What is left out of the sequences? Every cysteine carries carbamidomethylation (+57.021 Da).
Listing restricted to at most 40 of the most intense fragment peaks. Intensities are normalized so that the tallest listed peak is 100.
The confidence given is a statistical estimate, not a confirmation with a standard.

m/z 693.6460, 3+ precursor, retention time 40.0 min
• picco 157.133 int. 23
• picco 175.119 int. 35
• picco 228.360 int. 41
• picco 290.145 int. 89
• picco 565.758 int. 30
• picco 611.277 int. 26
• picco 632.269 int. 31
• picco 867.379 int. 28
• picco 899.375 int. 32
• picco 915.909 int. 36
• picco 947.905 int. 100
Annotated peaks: 947.905 [y16(2+)] | 290.145 [y2] | 915.909 [y16-CH4SO(2+)] | 175.119 [y1] | 899.375 [y15(2+)] | 632.269 [y16(3+)] | 867.379 [y15-CH4SO(2+)] | 157.133 [a2]
Peptide call: IAPGDDFDRAPWVSM[Oxidation]DDR
Estimated probability: 60%
Precursor neutral mass: 2077.916 Da

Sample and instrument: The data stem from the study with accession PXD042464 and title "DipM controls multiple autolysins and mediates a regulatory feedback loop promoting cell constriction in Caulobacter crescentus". In terms of species, the sample is from Caulobacter vibrioides. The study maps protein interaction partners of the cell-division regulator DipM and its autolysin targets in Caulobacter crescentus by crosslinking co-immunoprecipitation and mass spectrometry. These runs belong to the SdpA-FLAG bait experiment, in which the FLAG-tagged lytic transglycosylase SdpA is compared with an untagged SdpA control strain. Conditions of this sample: strain: NA1000 derivative; material: cells; extract: anti-FLAG co-immunoprecipitation after formaldehyde crosslinking. Enzyme used for proteolysis: trypsin. The spectra come from Q Exactive Plus, and fragmentation was by HCD.